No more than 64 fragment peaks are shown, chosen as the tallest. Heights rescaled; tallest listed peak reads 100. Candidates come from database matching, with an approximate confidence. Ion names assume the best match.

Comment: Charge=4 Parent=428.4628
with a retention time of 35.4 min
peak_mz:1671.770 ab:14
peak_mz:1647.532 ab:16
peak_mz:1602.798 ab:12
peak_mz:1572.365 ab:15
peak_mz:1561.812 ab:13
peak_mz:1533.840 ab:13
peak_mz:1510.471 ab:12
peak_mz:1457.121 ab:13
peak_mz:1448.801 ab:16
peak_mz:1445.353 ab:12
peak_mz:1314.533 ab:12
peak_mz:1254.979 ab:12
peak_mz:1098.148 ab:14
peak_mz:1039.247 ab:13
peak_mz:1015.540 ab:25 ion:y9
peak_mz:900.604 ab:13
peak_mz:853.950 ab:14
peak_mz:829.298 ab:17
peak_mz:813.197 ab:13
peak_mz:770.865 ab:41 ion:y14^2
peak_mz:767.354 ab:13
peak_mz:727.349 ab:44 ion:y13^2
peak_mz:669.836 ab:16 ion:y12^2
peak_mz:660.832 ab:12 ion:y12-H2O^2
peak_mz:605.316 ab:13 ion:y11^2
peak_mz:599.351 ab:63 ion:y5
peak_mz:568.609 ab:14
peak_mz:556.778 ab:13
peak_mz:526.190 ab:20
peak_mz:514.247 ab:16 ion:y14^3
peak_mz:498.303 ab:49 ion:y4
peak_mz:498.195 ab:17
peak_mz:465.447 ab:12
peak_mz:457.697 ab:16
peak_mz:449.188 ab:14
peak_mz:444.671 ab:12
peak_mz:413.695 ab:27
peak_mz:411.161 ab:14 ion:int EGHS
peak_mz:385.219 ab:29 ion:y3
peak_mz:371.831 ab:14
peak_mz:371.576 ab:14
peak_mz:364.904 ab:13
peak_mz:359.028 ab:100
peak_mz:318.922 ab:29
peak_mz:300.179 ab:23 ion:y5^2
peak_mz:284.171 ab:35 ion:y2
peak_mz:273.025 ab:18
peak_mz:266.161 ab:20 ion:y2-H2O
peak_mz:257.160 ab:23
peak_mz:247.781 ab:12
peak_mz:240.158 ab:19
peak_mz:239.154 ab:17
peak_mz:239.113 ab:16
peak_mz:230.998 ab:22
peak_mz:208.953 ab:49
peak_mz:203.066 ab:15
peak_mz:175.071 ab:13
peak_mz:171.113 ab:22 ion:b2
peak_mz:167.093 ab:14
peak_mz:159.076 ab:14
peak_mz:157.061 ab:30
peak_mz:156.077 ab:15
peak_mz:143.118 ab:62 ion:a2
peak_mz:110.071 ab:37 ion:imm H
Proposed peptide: VASDEGHSESLTLTHK [0.99]
Modified residues: none; Chemical formula: C71H115N21O28; Taxon: Chlamydomonas reinhardtii; Observed mass: 1709.822 Da; Order not shown by the fragments: V1-A2, G6-H7, S8-L11, H15-K16

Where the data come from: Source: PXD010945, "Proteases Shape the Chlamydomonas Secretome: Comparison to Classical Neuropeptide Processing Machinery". Source organism: Chlamydomonas reinhardtii. Experimental condition: material: soluble secretome of mating gametes; extract: SDS-PAGE gel slice, tryptic digest. The proteins had been digested by trypsin. Instrument used: Orbitrap Fusion.